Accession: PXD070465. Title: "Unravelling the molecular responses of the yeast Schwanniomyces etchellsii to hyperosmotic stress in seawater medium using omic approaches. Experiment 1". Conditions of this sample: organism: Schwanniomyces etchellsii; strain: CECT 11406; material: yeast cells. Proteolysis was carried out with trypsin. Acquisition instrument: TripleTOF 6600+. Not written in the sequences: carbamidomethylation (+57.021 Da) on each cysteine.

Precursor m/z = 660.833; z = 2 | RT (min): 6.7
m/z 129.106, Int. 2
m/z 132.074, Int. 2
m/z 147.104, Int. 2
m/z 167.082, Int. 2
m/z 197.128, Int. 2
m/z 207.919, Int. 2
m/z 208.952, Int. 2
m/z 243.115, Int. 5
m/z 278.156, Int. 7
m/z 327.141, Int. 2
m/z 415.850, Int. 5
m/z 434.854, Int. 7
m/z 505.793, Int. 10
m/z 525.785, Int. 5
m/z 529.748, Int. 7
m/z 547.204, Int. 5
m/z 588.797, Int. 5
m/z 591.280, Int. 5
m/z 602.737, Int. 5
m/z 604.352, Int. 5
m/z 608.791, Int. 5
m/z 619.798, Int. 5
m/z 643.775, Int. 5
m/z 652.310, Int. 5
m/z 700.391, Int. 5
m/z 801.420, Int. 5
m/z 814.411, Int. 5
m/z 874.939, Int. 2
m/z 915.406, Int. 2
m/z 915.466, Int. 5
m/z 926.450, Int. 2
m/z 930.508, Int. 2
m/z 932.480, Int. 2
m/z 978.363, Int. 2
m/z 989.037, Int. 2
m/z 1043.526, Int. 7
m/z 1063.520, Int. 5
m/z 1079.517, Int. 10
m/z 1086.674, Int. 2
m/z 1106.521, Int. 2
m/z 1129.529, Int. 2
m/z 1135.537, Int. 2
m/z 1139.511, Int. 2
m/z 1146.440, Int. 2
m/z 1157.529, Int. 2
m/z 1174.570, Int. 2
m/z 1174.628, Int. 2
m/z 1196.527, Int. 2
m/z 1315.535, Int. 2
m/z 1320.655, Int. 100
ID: TRAELETNQMK
Reliability: 0.90
Formula: C53H93N17O20S | Calculated mass: 1319.6503 Da | Cleavages seen: 5 of 10 | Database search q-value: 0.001 | Measured neutral mass: 1319.651 Da
Ion assignments:
278.156 y2+
801.420 b7+
915.466 b8+
1043.526 b9+
1063.520 y9+
1157.529 b10-NH3+
1174.570 b10+